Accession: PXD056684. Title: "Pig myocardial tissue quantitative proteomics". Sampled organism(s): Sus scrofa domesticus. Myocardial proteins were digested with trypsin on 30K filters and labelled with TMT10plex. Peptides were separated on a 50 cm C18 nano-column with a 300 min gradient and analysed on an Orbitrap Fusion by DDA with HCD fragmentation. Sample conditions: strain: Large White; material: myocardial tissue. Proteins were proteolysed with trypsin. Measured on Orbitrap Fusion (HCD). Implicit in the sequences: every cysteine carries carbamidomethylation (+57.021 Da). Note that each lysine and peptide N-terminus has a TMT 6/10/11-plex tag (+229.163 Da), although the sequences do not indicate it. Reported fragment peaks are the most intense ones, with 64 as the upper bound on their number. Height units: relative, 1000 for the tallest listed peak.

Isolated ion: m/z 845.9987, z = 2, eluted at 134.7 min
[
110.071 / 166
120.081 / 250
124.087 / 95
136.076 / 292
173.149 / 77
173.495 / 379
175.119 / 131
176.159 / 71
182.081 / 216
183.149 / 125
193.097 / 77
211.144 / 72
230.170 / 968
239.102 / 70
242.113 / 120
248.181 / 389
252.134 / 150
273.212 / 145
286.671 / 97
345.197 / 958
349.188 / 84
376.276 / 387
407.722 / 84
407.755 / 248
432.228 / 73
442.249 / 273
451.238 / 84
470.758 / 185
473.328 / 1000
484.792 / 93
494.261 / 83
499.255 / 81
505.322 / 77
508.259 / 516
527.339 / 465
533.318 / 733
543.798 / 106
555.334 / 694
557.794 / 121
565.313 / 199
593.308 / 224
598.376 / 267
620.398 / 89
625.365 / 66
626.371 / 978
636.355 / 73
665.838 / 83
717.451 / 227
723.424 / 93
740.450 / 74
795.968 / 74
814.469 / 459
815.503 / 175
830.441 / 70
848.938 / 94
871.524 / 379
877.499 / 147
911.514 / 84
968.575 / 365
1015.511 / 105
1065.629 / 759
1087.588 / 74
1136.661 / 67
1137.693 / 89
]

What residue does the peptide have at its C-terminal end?
Lysine, symbol K.

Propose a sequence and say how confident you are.
DPIAPPGPPFPK [high, 99%]

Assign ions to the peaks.
376.276 y1 | 473.328 y2 | 620.398 y3 | 717.451 y4 | 871.524 y6 | 968.575 y7 | 484.792 y7^2 | 1065.629 y8 | 533.318 y8^2 | 1136.661 y9 | 345.197 b1 | 442.249 b2 | 555.334 b3 | 626.371 b4 | 723.424 b5 | 877.499 b7 | 527.339 a3 | 598.376 a4 | 183.149 PI-CO internal | 211.144 PI internal | 252.134 PPG internal | 349.188 PPGP internal | 593.308 PPGPPF internal | 120.081 immonium F | 230.170 tag ion